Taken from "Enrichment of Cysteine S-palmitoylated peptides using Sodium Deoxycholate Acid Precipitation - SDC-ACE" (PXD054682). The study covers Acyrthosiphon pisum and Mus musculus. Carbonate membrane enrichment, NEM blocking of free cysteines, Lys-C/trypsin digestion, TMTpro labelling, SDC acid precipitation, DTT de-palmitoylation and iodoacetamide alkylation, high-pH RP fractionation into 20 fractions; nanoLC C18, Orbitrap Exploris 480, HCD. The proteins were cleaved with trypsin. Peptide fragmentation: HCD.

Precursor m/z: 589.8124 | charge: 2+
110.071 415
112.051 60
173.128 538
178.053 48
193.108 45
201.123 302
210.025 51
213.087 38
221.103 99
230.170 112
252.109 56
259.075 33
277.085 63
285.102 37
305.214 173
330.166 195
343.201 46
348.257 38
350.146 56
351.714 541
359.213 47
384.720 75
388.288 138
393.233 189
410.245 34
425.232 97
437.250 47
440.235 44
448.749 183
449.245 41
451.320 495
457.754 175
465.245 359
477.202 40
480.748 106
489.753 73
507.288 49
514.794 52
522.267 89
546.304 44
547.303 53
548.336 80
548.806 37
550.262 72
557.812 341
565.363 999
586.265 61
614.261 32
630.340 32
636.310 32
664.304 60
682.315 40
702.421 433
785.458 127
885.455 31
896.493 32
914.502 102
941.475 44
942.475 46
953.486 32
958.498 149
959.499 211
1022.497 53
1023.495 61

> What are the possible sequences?
TVEM(+15.99)HNK(+304.21)
Assignment confidence: secure

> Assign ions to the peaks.
451.320 -> y1 +K(+304.21), 565.363 -> y2 +N, 702.421 -> y3 +H, 425.232 -> y4 2+ +M(+15.99), 489.753 -> y5 2+ +E, 201.123 -> b2 +TV, 330.166 -> b3 +E, 477.202 -> b4 +M(+15.99), 614.261 -> b5 +H, 548.336 -> y2-NH3, 785.458 -> y4-CH4SO, 393.233 -> y4-CH4SO 2+, 914.502 -> y5-CH4SO, 457.754 -> y5-CH4SO 2+, 480.748 -> y5-H2O 2+, 550.262 -> b5-CH4SO, 664.304 -> b6-CH4SO, 173.128 -> a2, 586.265 -> a5, 557.812 -> p-CH4SO 2+, 252.109 -> int. HN, 259.075 -> int. EM(+15.99)-H2O, 277.085 -> int. EM(+15.99), 285.102 -> int. M(+15.99)H, 110.071 -> Imm-H, 305.214 -> tag ion

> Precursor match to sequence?
+1.4 ppm, based on a calculated m/z of 589.8116.

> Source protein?
Hexokinase-1 (Hk1, P17710, Mus musculus), residues 608 to 614.

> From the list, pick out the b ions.
b2, b3, b4 and b5.

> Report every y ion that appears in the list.
y1, y2, y3, y4 and y5.